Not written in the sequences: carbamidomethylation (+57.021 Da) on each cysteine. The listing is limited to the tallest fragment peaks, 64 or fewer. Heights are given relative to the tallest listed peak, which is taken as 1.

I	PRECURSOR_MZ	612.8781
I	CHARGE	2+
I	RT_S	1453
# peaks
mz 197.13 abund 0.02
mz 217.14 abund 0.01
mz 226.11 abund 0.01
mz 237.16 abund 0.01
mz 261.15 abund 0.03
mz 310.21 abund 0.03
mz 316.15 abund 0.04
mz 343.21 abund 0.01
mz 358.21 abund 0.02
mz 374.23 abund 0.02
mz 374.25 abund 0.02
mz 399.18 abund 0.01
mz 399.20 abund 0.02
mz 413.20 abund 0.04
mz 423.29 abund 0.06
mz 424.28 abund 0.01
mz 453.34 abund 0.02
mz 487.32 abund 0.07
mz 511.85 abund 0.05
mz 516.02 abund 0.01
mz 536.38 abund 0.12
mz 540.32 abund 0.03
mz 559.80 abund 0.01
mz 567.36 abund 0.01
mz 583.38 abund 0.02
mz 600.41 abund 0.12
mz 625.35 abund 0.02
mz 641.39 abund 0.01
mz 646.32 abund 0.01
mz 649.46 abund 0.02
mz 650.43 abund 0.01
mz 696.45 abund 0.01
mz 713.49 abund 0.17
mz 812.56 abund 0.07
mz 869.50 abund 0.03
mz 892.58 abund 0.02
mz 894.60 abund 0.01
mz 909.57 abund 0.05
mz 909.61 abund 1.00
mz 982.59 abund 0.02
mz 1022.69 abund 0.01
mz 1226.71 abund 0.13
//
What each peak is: {"int. PV": 197.13, "y2": 261.15, "int. IPV": 310.21, "b3": 316.15, "b4": 413.20, "int. IPVI": 423.29, "int. ILLL": 453.34, "y4": 487.32, "y9++": 511.85, "int. PVILL": 536.38, "y5-NH3": 583.38, "y5": 600.41, "b6": 625.35, "int. PVILLL": 649.46, "y6-NH3": 696.45, "y6": 713.49, "y7": 812.56, "y8-NH3": 892.58, "y8": 909.61, "y9": 1022.69}
Match: SDIPVILLLNK [99%]
Formula: C57H101N13O16
Protein match: GTPase Der (der, B2UMV5)
Observed mass: 1223.742 Da

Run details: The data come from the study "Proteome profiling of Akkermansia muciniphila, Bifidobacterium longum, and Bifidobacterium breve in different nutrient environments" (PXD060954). Sample from Akkermansia muciniphila ATCC BAA-835. Sample conditions: strain: ATCC BAA-835; treatment: monoculture; medium: BHI base medium; material: cell pellet; time: 24 h. Digestion enzyme: trypsin. Mass spectrometer: timsTOF Pro.